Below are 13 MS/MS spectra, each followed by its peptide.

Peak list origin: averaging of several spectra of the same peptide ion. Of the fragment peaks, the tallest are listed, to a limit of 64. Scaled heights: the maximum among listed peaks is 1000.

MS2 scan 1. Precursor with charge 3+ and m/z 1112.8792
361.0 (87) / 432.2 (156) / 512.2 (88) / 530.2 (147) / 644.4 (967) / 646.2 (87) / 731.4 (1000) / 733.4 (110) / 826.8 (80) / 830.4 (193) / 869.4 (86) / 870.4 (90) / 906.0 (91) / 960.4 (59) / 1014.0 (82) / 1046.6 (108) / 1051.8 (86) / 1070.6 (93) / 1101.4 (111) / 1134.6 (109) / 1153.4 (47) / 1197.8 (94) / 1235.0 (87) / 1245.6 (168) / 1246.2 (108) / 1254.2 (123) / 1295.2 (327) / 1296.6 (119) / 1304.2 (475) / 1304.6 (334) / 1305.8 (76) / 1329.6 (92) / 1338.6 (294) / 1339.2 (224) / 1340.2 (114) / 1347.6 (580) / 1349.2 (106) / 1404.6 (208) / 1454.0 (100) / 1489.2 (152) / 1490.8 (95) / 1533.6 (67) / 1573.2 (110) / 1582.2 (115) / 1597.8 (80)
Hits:
1. SVPFVPELSLQNSQASYAGDLSSEVSPDASVR, probability 0.90
Formula: C144H226N38O53 | Calculated monoisotopic mass: 3335.6157 Da
Fragment annotation: y3 361.0 | y4 432.2 | y6 644.4 | y7 731.4 | y8 830.4 | y10 1046.6 | y16++ 826.8 | y17++ 870.4 | y18++ 906.0 | y21++ 1070.6 | y22++ 1134.6 | y24++ 1235.0 | y27++ 1404.6 | y28++ 1454.0 | b8 869.4 | b11 1197.8 | b15 1597.8 | b18++ 960.4 | b24++ 1254.2 | b26++ 1347.6 | b29++ 1489.2 | b31++ 1582.2 | b5-H2O 512.2 | b5 or y5-NH3 530.2

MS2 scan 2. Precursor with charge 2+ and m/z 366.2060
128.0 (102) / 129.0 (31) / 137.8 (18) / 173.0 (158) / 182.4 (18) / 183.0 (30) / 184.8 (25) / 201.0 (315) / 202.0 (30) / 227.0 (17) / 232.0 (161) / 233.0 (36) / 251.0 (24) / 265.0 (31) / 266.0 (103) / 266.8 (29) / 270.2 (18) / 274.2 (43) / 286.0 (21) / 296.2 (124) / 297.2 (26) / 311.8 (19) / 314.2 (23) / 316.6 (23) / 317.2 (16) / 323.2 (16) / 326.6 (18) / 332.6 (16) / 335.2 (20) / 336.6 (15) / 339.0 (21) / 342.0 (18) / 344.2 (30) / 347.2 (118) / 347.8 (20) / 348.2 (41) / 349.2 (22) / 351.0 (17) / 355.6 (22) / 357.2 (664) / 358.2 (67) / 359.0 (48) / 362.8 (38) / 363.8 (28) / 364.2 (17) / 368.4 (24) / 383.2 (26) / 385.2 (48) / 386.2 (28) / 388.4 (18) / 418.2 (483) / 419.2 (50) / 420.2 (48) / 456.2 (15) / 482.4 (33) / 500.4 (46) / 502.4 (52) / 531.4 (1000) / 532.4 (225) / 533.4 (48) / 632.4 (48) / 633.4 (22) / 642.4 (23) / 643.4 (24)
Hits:
1. VTLADGR, probability 0.98
Formula: C30H54N10O11 | Calculated monoisotopic mass: 730.3974 Da
Fragment annotation: y2 232.0 | y3 347.2 | y4 418.2 | y5 531.4 | y5++ 266.0 | y6 632.4 | b2 201.0 | b3 314.2 | b4 385.2 | b5 500.4 | b3-H2O 296.2 | a2 173.0 | precursor-H2O++ 357.2 | y4 13C 419.2 | y5 13C 532.4 | y6 13C 633.4

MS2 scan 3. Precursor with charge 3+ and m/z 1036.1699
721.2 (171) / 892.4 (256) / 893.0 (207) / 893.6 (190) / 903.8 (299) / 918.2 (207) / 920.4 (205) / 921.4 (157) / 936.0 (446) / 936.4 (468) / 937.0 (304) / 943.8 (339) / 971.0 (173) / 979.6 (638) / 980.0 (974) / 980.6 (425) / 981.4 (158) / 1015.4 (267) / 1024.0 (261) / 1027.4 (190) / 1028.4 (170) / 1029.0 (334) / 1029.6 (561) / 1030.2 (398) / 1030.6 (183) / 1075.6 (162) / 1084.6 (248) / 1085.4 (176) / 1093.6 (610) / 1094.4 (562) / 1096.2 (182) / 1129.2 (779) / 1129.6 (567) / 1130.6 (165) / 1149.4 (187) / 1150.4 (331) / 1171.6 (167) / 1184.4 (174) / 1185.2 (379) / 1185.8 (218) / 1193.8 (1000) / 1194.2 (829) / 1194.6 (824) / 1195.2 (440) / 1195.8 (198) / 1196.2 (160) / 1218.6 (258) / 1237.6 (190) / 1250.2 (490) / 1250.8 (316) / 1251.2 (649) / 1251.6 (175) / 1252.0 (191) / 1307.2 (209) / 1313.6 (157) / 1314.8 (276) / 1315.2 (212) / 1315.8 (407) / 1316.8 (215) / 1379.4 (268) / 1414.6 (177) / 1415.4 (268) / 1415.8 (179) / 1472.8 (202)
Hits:
1. YDAEEIEAEVSSDVTTEIHNIITTDAIK, probability 0.90
Formula: C133H212N32O53 | Calculated monoisotopic mass: 3105.4877 Da
Fragment annotation: y16++ 892.4 | y17++ 936.4 | y18++ 980.0 | y19++ 1029.0 | y20++ 1093.6 | y21++ 1129.2 | y22++ 1193.8 | y23++ 1250.2 | y24++ 1314.8 | y25++ 1379.4 | y26++ 1414.6 | y26+++ 943.8 | b6 721.2 | b10 1149.4 | b11-H2O 1218.6 | precursor-H2O+++ 1030.2

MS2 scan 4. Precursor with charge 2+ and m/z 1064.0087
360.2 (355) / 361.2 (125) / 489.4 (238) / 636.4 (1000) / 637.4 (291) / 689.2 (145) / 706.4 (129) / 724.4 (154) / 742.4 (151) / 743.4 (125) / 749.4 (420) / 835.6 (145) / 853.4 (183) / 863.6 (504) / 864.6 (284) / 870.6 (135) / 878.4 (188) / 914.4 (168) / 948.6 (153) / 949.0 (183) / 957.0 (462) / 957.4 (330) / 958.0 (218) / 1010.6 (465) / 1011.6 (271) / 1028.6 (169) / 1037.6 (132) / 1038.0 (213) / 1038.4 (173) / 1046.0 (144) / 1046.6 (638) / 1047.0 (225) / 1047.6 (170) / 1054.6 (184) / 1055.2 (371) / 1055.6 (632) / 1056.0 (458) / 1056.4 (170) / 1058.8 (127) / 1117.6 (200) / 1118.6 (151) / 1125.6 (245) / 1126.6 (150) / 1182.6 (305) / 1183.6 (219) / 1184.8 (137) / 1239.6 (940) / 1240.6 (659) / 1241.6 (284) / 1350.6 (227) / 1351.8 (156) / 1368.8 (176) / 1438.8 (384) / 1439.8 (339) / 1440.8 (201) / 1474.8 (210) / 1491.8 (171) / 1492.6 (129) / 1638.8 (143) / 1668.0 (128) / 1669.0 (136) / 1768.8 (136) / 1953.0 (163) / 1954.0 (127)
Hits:
1. TISASTQAQGGDFNLFEGQR, probability 0.99
Formula: C90H139N27O33 | Calculated monoisotopic mass: 2126.0029 Da
Fragment annotation: y3 360.2 | y4 489.4 | y5 636.4 | y6 749.4 | y7 863.6 | y8 1010.6 | y9 1125.6 | y10 1182.6 | y11 1239.6 | y13 1438.8 | y15 1668.0 | y18++ 957.0 | b7 689.2 | b12 1117.6 | b15 1491.8 | b16 1638.8 | b19 1953.0 | b8-H2O 742.4 | b9-H2O 870.6 | b15-NH3 1474.8 | y12-NH3 or a14 1350.6 | precursor-H2O++ 1055.2 | y3 13C 361.2 | y5 13C 637.4 | y7 13C 864.6 | y8 13C 1011.6 | b12 13C 1118.6 | y9 13C 1126.6 | y10 13C 1183.6 | y11 13C 1240.6 | y13 13C 1439.8 | y15 13C 1669.0 | b19 13C 1954.0

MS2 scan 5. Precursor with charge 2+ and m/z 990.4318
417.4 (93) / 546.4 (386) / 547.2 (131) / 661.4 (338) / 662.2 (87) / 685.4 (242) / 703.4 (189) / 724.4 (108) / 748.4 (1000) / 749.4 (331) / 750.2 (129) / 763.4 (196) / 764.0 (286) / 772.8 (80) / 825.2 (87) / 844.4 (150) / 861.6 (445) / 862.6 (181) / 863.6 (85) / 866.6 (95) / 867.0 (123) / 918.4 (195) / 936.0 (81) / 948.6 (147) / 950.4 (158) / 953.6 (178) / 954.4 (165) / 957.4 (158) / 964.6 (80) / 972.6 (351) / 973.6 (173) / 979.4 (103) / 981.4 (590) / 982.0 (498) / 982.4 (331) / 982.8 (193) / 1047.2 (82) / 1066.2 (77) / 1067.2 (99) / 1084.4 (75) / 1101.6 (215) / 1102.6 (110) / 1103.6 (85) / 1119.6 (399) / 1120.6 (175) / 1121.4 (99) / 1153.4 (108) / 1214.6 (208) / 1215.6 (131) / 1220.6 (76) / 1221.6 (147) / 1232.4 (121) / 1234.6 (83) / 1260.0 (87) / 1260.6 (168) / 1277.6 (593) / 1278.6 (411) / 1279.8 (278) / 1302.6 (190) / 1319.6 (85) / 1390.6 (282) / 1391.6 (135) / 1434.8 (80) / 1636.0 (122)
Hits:
1. TEDDELGTEELSDEELR, probability 0.99
Formula: C79H126N20O39 | Calculated monoisotopic mass: 1978.8491 Da
Fragment annotation: y3 417.4 | y4 546.4 | y5 661.4 | y6 748.4 | y7 861.6 | y9 1119.6 | y10 1220.6 | y11 1277.6 | y12 1390.6 | b6 703.4 | b12 1319.6 | b13 1434.8 | y11-NH3 1260.6 | b6-H2O 685.4 | b11-H2O 1214.6 | b9-H2O or y8-H2O 972.6 | b10-H2O or y9-H2O 1101.6 | precursor-H2O++ 981.4 | y6 13C 749.4 | y7 13C 862.6 | y9 13C 1120.6 | b11-H2O 13C 1215.6 | y11 13C 1278.6 | y12 13C 1391.6

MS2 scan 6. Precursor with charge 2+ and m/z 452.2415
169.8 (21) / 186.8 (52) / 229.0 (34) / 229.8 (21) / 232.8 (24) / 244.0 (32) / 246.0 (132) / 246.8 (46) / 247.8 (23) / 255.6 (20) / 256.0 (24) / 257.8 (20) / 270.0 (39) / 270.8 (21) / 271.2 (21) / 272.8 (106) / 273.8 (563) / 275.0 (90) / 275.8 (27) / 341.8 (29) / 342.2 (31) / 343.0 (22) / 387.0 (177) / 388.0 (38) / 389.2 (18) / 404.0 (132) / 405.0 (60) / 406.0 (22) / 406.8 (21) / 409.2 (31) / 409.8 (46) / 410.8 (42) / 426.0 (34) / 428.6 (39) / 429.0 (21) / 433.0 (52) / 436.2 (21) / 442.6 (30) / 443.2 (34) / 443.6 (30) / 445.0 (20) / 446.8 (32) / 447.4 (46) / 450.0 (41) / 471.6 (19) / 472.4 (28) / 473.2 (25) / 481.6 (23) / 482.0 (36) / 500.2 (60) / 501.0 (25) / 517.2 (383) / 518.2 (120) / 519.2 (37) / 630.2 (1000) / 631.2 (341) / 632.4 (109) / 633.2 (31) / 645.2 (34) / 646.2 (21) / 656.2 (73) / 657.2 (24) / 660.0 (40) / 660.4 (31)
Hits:
1. SWLLC[+57.0215]PK, probability 0.95
Formula: C42H66N10O10S | Calculated monoisotopic mass: 902.4684 Da
Fragment annotation: y2 244.0 | y3 404.0 | y4 517.2 | y5 630.2 | b2 273.8 | b3 387.0 | b2-H2O 256.0 | a2 246.0 | b3 13C 388.0 | y4 13C 518.2 | y5 13C 631.2

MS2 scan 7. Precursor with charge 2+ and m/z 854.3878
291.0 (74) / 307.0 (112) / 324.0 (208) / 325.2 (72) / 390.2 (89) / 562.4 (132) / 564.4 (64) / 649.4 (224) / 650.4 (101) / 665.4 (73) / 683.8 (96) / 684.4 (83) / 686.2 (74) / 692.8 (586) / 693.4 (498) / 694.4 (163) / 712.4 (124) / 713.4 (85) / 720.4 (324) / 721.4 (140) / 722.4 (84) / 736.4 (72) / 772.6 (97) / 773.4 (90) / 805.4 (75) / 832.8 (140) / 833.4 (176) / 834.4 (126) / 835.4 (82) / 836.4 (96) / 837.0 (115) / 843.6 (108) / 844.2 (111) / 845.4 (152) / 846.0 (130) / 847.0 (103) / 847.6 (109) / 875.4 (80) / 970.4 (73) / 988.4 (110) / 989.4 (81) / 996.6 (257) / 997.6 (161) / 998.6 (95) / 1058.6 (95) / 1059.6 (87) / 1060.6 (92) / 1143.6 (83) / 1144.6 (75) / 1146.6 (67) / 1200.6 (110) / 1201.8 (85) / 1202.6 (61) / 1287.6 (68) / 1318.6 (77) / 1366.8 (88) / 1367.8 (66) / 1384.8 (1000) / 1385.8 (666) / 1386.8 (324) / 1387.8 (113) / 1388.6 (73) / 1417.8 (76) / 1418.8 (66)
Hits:
1. YC[+57.0215]PSGFYIASGDVSGK, probability 0.99
Formula: C76H110N18O25S | Calculated monoisotopic mass: 1706.7610 Da
Fragment annotation: y3 291.0 | y4 390.2 | y6 562.4 | y7 649.4 | y8 720.4 | y9 833.4 | y10 996.6 | y11 1143.6 | y12 1200.6 | y13 1287.6 | y14 1384.8 | y14++ 692.8 | b2 324.0 | b6 712.4 | b7 875.4 | b8 988.4 | b10 1146.6 | b12 1318.6 | b13 1417.8 | y14-H2O 1366.8 | b8-H2O 970.4 | a6 684.4 | precursor-H2O++ 845.4 | y7 13C 650.4 | y8 13C 721.4 | b8 13C 989.4 | y10 13C 997.6 | y11 13C 1144.6 | y14 13C 1385.8 | b13 13C 1418.8

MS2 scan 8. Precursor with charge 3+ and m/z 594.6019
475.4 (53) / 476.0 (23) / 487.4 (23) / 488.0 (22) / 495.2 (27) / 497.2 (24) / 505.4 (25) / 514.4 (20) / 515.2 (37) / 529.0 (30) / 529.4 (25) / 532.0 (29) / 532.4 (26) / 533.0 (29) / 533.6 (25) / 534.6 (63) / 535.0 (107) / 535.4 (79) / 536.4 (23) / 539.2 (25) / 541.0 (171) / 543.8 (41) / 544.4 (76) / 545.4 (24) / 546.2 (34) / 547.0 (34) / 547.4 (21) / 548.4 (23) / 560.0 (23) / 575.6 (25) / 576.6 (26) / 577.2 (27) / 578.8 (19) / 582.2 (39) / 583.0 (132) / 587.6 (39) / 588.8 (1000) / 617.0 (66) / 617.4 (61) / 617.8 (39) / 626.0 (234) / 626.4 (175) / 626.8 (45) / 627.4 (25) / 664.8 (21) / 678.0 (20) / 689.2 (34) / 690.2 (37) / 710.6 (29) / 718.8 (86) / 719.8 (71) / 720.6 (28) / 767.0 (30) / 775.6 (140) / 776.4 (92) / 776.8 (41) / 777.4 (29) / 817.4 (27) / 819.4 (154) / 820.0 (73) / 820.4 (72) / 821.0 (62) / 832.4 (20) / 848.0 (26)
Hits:
1. SGSNWYHTC[+57.0215]GGSLIDK, probability 0.99
Formula: C76H112N22O26S | Calculated monoisotopic mass: 1780.7839 Da
Fragment annotation: y11++ 626.0 | y12++ 718.8 | y14++ 819.4 | b7 832.4 | precursor-H2O+++ 588.8

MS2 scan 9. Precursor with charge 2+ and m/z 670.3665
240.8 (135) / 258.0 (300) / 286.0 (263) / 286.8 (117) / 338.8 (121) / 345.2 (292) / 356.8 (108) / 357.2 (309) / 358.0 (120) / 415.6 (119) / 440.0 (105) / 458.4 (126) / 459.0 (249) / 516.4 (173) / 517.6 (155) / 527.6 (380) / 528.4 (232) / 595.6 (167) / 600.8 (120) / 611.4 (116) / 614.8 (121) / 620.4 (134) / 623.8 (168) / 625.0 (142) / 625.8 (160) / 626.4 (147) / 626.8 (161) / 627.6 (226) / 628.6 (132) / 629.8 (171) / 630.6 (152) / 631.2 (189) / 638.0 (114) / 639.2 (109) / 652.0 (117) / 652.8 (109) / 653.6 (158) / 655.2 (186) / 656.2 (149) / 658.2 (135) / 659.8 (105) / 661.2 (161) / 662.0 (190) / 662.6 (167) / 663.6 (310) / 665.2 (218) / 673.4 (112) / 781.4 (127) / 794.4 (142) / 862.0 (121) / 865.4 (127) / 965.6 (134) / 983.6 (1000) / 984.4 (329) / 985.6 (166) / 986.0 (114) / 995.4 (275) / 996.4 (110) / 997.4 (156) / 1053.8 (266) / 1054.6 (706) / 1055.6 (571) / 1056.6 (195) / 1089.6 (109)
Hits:
1. WVAPVEEALPTK, probability 0.90
Formula: C63H98N14O18 | Calculated monoisotopic mass: 1338.7184 Da
Fragment annotation: y3 345.2 | y4 458.4 | y9 983.6 | y10 1054.6 | y10++ 527.6 | b3 357.2 | y9 13C 984.4 | y10 13C 1055.6

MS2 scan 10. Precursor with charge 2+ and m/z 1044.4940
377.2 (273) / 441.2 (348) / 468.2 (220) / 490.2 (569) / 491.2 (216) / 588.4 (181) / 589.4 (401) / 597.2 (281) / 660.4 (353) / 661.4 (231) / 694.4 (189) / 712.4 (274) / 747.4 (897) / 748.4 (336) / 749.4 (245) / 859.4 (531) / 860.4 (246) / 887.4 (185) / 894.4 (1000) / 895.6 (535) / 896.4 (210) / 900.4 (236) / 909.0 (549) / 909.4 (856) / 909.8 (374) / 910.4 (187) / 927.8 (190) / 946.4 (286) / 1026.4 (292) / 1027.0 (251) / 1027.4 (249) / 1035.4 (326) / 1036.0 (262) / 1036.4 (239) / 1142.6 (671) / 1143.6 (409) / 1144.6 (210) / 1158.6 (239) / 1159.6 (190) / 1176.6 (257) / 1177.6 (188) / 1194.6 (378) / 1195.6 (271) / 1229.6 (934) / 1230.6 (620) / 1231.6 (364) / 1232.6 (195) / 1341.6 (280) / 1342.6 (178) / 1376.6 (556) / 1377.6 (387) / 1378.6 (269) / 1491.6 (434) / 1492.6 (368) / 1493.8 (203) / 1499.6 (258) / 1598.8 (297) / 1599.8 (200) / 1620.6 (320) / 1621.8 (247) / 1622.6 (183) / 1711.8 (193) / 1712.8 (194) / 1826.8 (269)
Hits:
1. VGDPVEDFSTFFSAVIDDK, probability 0.99
Formula: C95H138N20O33 | Calculated monoisotopic mass: 2086.9735 Da
Fragment annotation: y3 377.2 | y4 490.2 | y5 589.4 | y6 660.4 | y7 747.4 | y8 894.4 | y10 1142.6 | y11 1229.6 | y12 1376.6 | y13 1491.6 | y14 1620.6 | y16++ 909.4 | b5 468.2 | b6 597.2 | b7 712.4 | b8 859.4 | b9 946.4 | b11 1194.6 | b12 1341.6 | b14 1499.6 | b15 1598.8 | b16 1711.8 | b17 1826.8 | b7-H2O 694.4 | b11-H2O 1176.6 | precursor-H2O++ 1035.4 | y4 13C 491.2 | y7 13C 748.4 | b8 13C 860.4 | y8 13C 895.6 | y10 13C 1143.6 | b11-H2O 13C 1177.6 | b11 13C 1195.6 | y11 13C 1230.6 | b12 13C 1342.6 | y12 13C 1377.6 | y13 13C 1492.6 | b15 13C 1599.8 | b16 13C 1712.8

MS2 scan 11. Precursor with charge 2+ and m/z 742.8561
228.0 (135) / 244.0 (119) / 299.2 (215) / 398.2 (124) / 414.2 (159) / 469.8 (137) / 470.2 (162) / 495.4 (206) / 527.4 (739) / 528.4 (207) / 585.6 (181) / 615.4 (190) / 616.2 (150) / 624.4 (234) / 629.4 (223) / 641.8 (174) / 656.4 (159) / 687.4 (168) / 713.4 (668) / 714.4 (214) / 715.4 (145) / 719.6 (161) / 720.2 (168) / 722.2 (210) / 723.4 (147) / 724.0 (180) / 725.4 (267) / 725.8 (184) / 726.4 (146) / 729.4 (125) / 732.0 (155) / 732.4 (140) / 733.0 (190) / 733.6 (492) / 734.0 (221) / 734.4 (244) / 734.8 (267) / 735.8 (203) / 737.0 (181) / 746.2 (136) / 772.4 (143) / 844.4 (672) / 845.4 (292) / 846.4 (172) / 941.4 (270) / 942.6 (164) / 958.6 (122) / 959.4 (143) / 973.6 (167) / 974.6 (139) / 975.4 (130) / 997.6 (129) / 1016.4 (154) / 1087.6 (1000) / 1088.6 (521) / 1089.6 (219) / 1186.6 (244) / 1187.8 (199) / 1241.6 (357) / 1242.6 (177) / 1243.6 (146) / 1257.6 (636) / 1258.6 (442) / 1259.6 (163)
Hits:
1. VQAVNEMGEGPEPK, probability 0.99
Formula: C62H101N17O23S | Calculated monoisotopic mass: 1483.6977 Da
Fragment annotation: y4 470.2 | y5 527.4 | y6 656.4 | y7 713.4 | y8 844.4 | y9 973.6 | y10 1087.6 | y11 1186.6 | y12 1257.6 | y12++ 629.4 | b3 299.2 | b4 398.2 | b7 772.4 | b9 958.6 | b12 1241.6 | b5-NH3 495.4 | b6-NH3 624.4 | b9-NH3 941.4 | precursor-H2O++ 733.6 | y5 13C 528.4 | y7 13C 714.4 | y8 13C 845.4 | b9-NH3 13C 942.6 | y10 13C 1088.6 | b12 13C 1242.6 | y12 13C 1258.6

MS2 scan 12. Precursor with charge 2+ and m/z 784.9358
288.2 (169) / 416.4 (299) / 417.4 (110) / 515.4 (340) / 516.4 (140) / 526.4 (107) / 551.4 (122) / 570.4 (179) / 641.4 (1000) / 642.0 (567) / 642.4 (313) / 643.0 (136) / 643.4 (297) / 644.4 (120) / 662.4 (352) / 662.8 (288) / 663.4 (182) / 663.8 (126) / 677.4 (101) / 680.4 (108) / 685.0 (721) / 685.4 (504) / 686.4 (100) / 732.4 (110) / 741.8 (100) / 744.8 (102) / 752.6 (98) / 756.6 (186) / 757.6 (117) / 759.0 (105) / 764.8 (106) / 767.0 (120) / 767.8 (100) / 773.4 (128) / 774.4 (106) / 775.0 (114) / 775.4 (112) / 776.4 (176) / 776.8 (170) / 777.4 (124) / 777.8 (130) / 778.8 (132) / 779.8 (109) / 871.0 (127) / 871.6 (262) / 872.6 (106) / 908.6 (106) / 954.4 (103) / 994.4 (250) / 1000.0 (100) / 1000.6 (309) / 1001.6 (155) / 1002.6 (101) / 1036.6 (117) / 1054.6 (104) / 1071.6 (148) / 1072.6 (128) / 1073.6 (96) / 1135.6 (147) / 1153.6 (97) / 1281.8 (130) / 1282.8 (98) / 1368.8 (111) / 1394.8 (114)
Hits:
1. TVSPLAEDLQVQIR, probability 0.99
Formula: C68H117N19O23 | Calculated monoisotopic mass: 1567.8570 Da
Fragment annotation: y3 416.4 | y4 515.4 | y5 643.4 | y6 756.6 | y7 871.6 | y8 1000.6 | y9 1071.6 | y11 1281.8 | y11++ 641.4 | y12 1368.8 | y12++ 685.0 | b10 1054.6 | b11 1153.6 | b13 1394.8 | b6-H2O 551.4 | b7-H2O 680.4 | b9-H2O 908.6 | b10-H2O 1036.6 | b11-H2O 1135.6 | y2 or b3 288.2 | y3 13C 417.4 | y4 13C 516.4 | y5 13C 644.4 | y6 13C 757.6 | y7 13C 872.6 | y8 13C 1001.6 | y11 13C 1282.8

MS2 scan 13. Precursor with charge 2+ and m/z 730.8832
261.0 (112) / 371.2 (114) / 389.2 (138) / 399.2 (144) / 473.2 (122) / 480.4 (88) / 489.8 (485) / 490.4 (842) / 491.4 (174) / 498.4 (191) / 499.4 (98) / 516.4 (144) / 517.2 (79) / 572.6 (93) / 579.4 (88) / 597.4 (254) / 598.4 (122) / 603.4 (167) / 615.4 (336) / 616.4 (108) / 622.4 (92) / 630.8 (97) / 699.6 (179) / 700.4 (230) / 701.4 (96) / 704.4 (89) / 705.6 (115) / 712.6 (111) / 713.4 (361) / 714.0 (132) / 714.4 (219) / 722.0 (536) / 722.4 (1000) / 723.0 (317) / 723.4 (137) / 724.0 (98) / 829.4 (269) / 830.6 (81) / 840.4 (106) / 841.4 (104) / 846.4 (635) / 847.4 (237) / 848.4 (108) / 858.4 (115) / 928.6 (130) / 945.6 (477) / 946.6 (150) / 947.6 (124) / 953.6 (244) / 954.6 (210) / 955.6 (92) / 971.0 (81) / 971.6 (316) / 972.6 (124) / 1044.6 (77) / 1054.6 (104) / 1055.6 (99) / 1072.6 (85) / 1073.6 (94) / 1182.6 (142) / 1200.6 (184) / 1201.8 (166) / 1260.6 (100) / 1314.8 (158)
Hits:
1. SLTDVVNELTQNK, probability 0.99
Formula: C61H105N17O24 | Calculated monoisotopic mass: 1459.7518 Da
Fragment annotation: y2 261.0 | y3 389.2 | y4 490.4 | y5 603.4 | y7 846.4 | y8 945.6 | y11 1260.6 | b5 516.4 | b6 615.4 | b8 858.4 | b9 971.6 | b10 1072.6 | b11 1200.6 | b12 1314.8 | y3-H2O 371.2 | y8-NH3 928.6 | b4-H2O 399.2 | b5-H2O 498.4 | b6-H2O 597.4 | b8-H2O 840.4 | b9-H2O 953.6 | b10-H2O 1054.6 | b11-H2O 1182.6 | y4-NH3 or y8++ 473.2 | precursor-H2O++ 722.0 | y4 13C 491.4 | b6-H2O 13C 598.4 | b6 13C 616.4 | y7 13C 847.4 | y8 13C 946.6 | b9 13C 972.6

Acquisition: This one is from Danio rerio. Frag. method: CID. Low-resolution MS/MS; allow 0.5 m/z on fragment masses.